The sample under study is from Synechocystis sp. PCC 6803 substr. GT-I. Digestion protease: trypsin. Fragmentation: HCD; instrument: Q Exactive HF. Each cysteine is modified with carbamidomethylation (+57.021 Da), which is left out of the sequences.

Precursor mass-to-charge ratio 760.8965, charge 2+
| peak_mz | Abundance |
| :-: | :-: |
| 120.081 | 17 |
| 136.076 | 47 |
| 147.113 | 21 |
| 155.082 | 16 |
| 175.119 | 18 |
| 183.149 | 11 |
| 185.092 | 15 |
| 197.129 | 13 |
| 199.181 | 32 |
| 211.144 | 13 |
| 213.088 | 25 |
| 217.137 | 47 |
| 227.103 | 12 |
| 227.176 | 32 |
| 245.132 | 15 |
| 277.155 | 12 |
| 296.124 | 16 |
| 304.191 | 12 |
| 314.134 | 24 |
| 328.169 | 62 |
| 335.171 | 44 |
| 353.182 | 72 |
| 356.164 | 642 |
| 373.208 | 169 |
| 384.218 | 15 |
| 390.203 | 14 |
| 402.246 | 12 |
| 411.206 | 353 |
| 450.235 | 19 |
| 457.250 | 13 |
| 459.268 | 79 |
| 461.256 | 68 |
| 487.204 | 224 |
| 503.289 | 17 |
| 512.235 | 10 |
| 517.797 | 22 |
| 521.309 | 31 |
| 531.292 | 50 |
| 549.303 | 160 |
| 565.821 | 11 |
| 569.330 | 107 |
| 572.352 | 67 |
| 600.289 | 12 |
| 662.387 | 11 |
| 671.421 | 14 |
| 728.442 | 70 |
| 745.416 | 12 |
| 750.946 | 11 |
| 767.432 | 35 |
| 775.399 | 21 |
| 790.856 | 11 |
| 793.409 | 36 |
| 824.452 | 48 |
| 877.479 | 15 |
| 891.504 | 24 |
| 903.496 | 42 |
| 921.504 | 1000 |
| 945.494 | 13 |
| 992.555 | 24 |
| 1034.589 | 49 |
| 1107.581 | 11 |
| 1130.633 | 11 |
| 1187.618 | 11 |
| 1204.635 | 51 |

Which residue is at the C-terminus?
Lysine (K).

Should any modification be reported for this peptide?
Yes, the following: cyclisation to pyroglutamate on the N-terminus.

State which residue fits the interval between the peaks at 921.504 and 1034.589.
The spacing comes out at 113.085. That corresponds to leucine or isoleucine (L/I), residue mass 113.084.

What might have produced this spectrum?
[-17.0265]-QMLMIPGPTPVPEK, probability 99%

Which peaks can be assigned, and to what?
y1 = 147.113 | internal-PG = 155.082 | internal-IP-CO = 183.149 | internal-PV = 197.129 | internal-IP = 211.144 | internal-ML-CO = 217.137 | internal-PE = 227.103 | internal-ML = 245.132 | a3 = 328.169 | internal-PGPT = 353.182 | b3 = 356.164 | y3 = 373.208 | y7^2 = 384.218 | internal-PGPTP = 450.235 | y9^2 = 461.256 | b4 = 487.204 | y10^2 = 517.797 | internal-PGPTPV = 549.303 | y5 = 569.330 | b5 = 600.289 | y7 = 767.432 | y8 = 824.452 | y9-H2O = 903.496 | y9 = 921.504 | y10 = 1034.589

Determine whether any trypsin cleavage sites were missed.
None were missed.

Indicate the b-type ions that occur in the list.
b3, b4 and b5.

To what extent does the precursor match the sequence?
The m/z calculates to 760.8962, so the error is +0.4 ppm.

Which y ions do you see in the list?
y1, y3, y5, y7, y8, y9 and y10.